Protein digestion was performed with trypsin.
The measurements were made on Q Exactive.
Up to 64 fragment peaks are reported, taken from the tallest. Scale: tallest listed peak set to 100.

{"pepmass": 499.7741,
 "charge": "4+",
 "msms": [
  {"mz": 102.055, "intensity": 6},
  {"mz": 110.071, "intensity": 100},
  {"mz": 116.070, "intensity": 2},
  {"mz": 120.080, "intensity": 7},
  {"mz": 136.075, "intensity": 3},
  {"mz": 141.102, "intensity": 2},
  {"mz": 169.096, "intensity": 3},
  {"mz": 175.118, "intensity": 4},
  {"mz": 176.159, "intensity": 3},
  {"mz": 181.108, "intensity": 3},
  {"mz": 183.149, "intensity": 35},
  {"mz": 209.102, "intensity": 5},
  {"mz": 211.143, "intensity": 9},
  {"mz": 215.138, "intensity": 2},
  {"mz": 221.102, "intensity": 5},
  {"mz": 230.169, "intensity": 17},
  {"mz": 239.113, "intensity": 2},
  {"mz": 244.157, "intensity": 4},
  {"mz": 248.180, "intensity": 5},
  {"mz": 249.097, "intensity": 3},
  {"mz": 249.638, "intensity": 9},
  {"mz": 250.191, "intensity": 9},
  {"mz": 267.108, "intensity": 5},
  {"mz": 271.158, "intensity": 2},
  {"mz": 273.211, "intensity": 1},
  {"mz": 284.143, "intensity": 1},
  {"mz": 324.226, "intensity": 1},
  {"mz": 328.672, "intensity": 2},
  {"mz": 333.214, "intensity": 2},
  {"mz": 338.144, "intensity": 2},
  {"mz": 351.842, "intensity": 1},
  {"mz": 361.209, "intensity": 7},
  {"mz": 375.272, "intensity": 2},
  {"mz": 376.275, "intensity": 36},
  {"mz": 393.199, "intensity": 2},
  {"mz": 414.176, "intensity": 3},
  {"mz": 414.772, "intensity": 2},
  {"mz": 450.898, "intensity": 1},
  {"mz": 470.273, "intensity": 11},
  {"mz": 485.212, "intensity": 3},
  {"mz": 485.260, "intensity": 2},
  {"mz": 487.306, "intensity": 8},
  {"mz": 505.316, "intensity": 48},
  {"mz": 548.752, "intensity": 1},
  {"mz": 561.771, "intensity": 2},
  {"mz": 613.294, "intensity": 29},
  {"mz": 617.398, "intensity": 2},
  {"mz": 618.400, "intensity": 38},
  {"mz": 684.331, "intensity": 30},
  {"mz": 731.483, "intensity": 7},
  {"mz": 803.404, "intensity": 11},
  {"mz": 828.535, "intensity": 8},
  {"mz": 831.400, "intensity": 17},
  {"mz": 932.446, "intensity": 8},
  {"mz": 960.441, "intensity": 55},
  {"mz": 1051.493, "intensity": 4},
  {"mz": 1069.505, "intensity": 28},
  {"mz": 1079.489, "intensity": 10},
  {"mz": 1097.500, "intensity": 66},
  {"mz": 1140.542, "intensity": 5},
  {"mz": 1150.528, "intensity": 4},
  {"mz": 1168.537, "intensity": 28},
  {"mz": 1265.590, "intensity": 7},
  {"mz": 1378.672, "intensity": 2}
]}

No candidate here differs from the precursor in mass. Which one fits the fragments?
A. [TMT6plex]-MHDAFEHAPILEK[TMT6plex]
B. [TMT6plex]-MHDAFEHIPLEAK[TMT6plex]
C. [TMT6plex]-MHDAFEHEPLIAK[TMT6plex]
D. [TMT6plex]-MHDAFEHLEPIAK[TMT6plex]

Best fit: A
b and y ions matched in the spectrum: 16 for A, 8 for B, 8 for C and 8 for D.

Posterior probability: 99%
Assigned peaks: 376.275 [y1], 505.316 [y2], 618.400 [y3], 731.483 [y4], 828.535 [y5], 414.772 [y5^2+], 361.209 [b1], 249.638 [b2^2+], 613.294 [b3], 684.331 [b4], 831.400 [b5], 960.441 [b6], 1097.500 [b7], 1168.537 [b8], 1265.590 [b9], 1378.672 [b10], 487.306 [y2-18], 244.157 [y2-18^2+], 1079.489 [b7-18], 1150.528 [b8-18], 333.214 [a1], 470.273 [a2], 803.404 [a5], 932.446 [a6], 1069.505 [a7], 1140.542 [a8], 141.102 [internal AP-28], 169.096 [internal AP], 181.108 [internal HA-28], 183.149 [internal PI-28], 209.102 [internal HA], 211.143 [internal PI], 239.113 [internal EH-28], 249.097 [internal EH-18], 267.108 [internal EH], 324.226 [internal PIL], 338.144 [internal EHA], 414.176 [internal FEH], 485.212 [internal AFEH], 102.055 [imm E], 110.071 [imm H], 120.080 [imm F], 230.169 [intact tag]